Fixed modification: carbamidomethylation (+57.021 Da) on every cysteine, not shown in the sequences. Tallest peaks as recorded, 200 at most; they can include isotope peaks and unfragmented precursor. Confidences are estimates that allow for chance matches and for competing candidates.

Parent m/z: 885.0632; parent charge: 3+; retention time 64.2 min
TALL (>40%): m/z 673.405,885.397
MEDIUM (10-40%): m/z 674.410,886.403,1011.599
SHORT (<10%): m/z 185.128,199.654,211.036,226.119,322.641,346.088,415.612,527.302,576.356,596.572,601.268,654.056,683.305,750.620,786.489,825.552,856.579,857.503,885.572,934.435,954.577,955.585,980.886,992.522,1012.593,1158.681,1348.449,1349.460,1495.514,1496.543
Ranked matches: {"KNQDDDDDDDDGFFGPALPPGFKK": "good, 90%"}
Calculated monoisotopic mass: 2652.1616 Da
Cleavages seen: 8 of 23
Protein: GPALPP motifs-containing protein 1 (GPALPP1, Q8IXQ4)
Protein positions: 78-101
Peaks accounted for:
- 185.128: int. AL
- 226.119: b2-NH3
- 346.088: int. DDD
- 527.302: int. PPGFK
- 576.356: y5
- 601.268: b5
- 673.405: y6
- 674.410: y6 M+1
- 786.489: y7
- 954.577: y9
- 1011.599: y10
- 1158.681: y11
- 1348.449: b12
- 1349.460: b12 M+1
- 1495.514: b13

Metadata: The biological source of the sample is Homo sapiens. The proteins underwent trypsin digestion. Ions fragmented via HCD.